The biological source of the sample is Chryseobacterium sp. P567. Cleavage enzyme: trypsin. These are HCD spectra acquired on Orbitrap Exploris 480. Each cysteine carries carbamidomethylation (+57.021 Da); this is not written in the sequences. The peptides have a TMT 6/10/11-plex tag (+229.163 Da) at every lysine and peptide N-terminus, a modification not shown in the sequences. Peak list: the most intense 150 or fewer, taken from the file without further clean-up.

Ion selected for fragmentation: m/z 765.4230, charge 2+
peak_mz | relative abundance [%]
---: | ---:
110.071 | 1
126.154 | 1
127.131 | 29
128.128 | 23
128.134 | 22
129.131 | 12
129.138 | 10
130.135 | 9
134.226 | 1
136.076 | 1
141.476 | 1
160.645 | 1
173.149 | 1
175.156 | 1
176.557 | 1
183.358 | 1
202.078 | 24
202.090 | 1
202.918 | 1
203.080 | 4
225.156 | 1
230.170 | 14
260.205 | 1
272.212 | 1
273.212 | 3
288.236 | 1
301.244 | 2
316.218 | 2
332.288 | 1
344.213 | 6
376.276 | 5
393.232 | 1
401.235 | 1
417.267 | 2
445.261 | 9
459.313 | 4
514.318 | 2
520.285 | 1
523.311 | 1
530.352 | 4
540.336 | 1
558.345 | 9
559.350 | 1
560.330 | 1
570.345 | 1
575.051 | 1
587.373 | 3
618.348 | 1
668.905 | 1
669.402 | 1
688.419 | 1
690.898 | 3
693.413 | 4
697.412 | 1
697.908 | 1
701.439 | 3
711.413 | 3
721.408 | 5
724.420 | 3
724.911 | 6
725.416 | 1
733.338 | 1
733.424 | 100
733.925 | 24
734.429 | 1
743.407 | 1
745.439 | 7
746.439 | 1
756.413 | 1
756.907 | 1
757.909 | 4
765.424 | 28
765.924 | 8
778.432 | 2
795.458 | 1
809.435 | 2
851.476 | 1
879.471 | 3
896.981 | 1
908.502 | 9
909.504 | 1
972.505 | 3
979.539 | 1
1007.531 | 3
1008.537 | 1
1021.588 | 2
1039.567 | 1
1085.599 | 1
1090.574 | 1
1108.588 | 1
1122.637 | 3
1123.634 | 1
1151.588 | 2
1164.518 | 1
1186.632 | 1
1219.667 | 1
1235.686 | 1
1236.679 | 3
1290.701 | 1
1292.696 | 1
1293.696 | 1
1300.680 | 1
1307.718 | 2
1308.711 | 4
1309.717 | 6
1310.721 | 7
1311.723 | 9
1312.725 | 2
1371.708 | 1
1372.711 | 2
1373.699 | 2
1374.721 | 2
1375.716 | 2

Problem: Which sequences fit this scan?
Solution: NTIYGTQM[+15.9949]K
Probability correct: 99%
Alternative assignments: none close

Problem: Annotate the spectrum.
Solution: 733.42: parent-CH4SO++, 127.13: reporter, 765.42: parent++, 733.93: parent-CH4SO++ 13C, 128.13: reporter, 128.13: reporter, 230.17: tag ion, 129.13: reporter, 129.14: reporter, 130.14: reporter, 908.50: y6-CH4SO, 558.35: b3, 445.26: b2, 765.92: parent++ 13C, 745.44: y5-CH4SO, 344.21: b1, 376.28: y1, 721.41: b4, 530.35: a3, 459.31: y2-CH4SO, 693.41: a4, 1007.53: b7, 1122.64: y8-CH4SO, 879.47: b6, 972.51: y6, 587.37: y3-CH4SO, 1021.59: y7-CH4SO, 778.43: b5, 316.22: a1, 417.27: a2, 809.44: y5, 1090.57: b8-CH4SO, 136.08: imm(Y), 979.54: a7, 688.42: y4-CH4SO, 540.34: b3-H2O, 746.44: y5-CH4SO 13C, 756.41: parent-H2O++, 523.31: y2, 909.50: y6-CH4SO 13C, 851.48: a6, 734.43: parent-CH4SO++ 13C2, 559.35: b3 13C, 1186.63: y8, 1008.54: b7 13C, 1123.63: y8-CH4SO 13C

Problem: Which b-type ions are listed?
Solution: b1, b2, b3, b4, b5, b6 and b7.

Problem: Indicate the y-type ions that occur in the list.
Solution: y1, y2, y5, y6 and y8.

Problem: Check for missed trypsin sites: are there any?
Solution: Missed cleavages: none.